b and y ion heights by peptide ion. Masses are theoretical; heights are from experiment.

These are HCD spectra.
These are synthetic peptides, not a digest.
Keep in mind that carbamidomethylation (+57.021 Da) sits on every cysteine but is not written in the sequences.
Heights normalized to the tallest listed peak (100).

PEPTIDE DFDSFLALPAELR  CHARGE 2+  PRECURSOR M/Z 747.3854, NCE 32
```
175.119 (int. 10) y1
263.103 (int. 26) b2
288.203 (int. 14) y2
378.130 (int. 20) b3
465.162 (int. 14) b4
585.336 (int. 70) y5
612.230 (int. 4) b5
698.420 (int. 42) y6
769.457 (int. 89) y7
796.351 (int. 3) b7
882.541 (int. 100) y8
1029.609 (int. 22) y9
1116.641 (int. 13) y10
1231.668 (int. 11) y11
```

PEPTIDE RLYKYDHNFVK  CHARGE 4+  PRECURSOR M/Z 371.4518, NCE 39
```
147.113 (int. 78) y1
246.181 (int. 32) y2
270.192 (int. 100) b2
322.679 (int. 6) y5²⁺
362.711 (int. 6) b5²⁺
380.193 (int. 6) y6²⁺
393.250 (int. 10) y3
420.224 (int. 7) b6²⁺
433.256 (int. 54) b3
488.754 (int. 36) b7²⁺
507.293 (int. 9) y4
525.772 (int. 3) y8²⁺
545.775 (int. 8) b8²⁺
561.351 (int. 24) b4
644.352 (int. 5) y5
724.414 (int. 3) b5
759.378 (int. 4) y6
839.441 (int. 11) b6
```

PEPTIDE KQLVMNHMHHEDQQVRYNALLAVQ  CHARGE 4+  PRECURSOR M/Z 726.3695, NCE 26
```
147.076 (int. 100) y1
246.145 (int. 33) y2
317.182 (int. 4) y3
469.313 (int. 2) b4
628.811 (int. 3) b10²⁺
750.845 (int. 3) b12²⁺
763.697 (int. 6) b18³⁺
787.376 (int. 39) b19³⁺
825.071 (int. 80) b20³⁺
862.765 (int. 88) b21³⁺
886.444 (int. 80) b22³⁺
919.467 (int. 6) b23³⁺
1180.560 (int. 4) b19²⁺
1237.102 (int. 11) b20²⁺
```

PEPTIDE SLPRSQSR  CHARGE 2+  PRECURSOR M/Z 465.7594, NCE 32
```
175.119 (int. 100) y1
201.123 (int. 49) b2
365.701 (int. 89) y6²⁺
422.243 (int. 7) y7²⁺
454.277 (int. 7) b4
477.242 (int. 44) y4
669.368 (int. 12) b6
730.395 (int. 10) y6
756.400 (int. 34) b7
```

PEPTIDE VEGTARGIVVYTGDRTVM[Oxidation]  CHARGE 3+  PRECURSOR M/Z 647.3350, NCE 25
```
166.053 (int. 100) y1
229.118 (int. 58) b2
265.122 (int. 20) y2
286.140 (int. 6) b3
392.719 (int. 21) b8²⁺
398.187 (int. 10) y7²⁺
442.253 (int. 29) b9²⁺
479.719 (int. 10) y8²⁺
491.788 (int. 18) b10²⁺
522.270 (int. 9) y4
623.843 (int. 7) b12²⁺
637.297 (int. 14) y5
694.319 (int. 97) y6
784.431 (int. 39) b8
795.367 (int. 96) y7
856.443 (int. 11) y16²⁺
883.500 (int. 88) b9
958.430 (int. 53) y8
982.568 (int. 71) b10
1057.498 (int. 8) y9
1145.631 (int. 10) b11
```

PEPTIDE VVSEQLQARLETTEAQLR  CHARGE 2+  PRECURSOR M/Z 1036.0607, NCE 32
```
175.119 (int. 93) y1
199.144 (int. 23) b2
286.176 (int. 11) b3
288.203 (int. 11) y2
415.219 (int. 8) b4
416.262 (int. 9) y3
487.299 (int. 100) y4
543.277 (int. 15) b5
608.836 (int. 5) y10²⁺
616.341 (int. 9) y5
627.346 (int. 5) b11²⁺
644.354 (int. 8) y11²⁺
656.361 (int. 15) b6
677.870 (int. 3) b12²⁺
708.384 (int. 9) y12²⁺
717.389 (int. 13) y6
764.926 (int. 7) y13²⁺
784.420 (int. 11) b7
792.915 (int. 2) b14²⁺
818.437 (int. 49) y7
828.434 (int. 2) b15²⁺
828.955 (int. 73) y14²⁺
855.457 (int. 4) b8
892.463 (int. 4) b16²⁺
893.476 (int. 5) y15²⁺
936.992 (int. 9) y16²⁺
947.479 (int. 25) y8
986.527 (int. 3) y17²⁺
1011.558 (int. 16) b9
1060.563 (int. 40) y9
1124.642 (int. 6) b10
1253.685 (int. 31) b11
1354.733 (int. 8) b12
1455.780 (int. 3) b13
1584.823 (int. 37) b14
1655.860 (int. 14) b15
1656.903 (int. 11) y14
1783.918 (int. 9) b16
1897.003 (int. 10) b17
```

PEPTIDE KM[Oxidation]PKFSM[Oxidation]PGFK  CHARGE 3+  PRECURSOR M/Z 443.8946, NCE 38
```
147.113 (int. 49) y1
224.631 (int. 7) y4²⁺
276.138 (int. 11) b2
294.181 (int. 25) y2
351.203 (int. 23) y3
368.197 (int. 3) b6²⁺
448.255 (int. 100) y4
479.247 (int. 4) y8²⁺
527.773 (int. 6) y9²⁺
595.291 (int. 5) y5
682.323 (int. 11) y6
829.391 (int. 17) y7
957.486 (int. 6) y8
```

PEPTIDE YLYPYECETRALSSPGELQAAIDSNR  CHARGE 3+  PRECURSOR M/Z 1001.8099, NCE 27
```
175.119 (int. 2) y1
277.155 (int. 53) b2
376.194 (int. 13) y3
440.218 (int. 9) b3
491.221 (int. 7) y4
494.265 (int. 1) y9²⁺
537.271 (int. 1) b4
604.305 (int. 6) y5
635.823 (int. 19) y12²⁺
675.342 (int. 12) y6
679.339 (int. 3) y13²⁺
723.822 (int. 1) b11²⁺
746.379 (int. 17) y7
780.364 (int. 1) b12²⁺
829.377 (int. 2) b6
874.438 (int. 14) y8
892.966 (int. 2) y17²⁺
943.490 (int. 4) y18²⁺
987.522 (int. 8) y9
1008.011 (int. 4) y19²⁺
1088.027 (int. 9) y20²⁺
1116.564 (int. 2) y10
1152.548 (int. 8) y21²⁺
1173.586 (int. 3) y11
1234.080 (int. 10) y22²⁺
1270.639 (int. 15) y12
1282.606 (int. 100) y23²⁺
1357.671 (int. 3) y13
1364.138 (int. 22) y24²⁺
1420.680 (int. 1) y25²⁺
1444.703 (int. 5) y14
1559.720 (int. 2) b12
1646.752 (int. 1) b13
1733.784 (int. 3) b14
```

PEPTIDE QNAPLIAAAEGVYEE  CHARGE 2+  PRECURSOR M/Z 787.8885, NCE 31
```
148.060 (int. 100) y1
243.109 (int. 17) b2
277.103 (int. 92) y2
314.146 (int. 14) b3
440.166 (int. 60) y3
524.283 (int. 17) b5
637.367 (int. 35) b6
708.404 (int. 29) b7
850.478 (int. 16) b9
1036.542 (int. 44) b11
1135.611 (int. 26) b12
```

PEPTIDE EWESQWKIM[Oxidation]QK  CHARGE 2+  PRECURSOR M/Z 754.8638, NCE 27
```
147.113 (int. 30) y1
275.171 (int. 34) y2
316.129 (int. 59) b2
422.207 (int. 78) y3
445.172 (int. 36) b3
532.204 (int. 11) b4
532.781 (int. 53) y8²⁺
535.291 (int. 61) y4
597.303 (int. 65) y9²⁺
617.782 (int. 2) b9²⁺
660.262 (int. 18) b5
663.386 (int. 76) y5
690.342 (int. 68) y10²⁺
846.342 (int. 26) b6
849.465 (int. 100) y6
974.437 (int. 9) b7
977.524 (int. 26) y7
1064.556 (int. 81) y8
1087.521 (int. 33) b8
1193.598 (int. 61) y9
1234.556 (int. 16) b9
1362.615 (int. 8) b10
```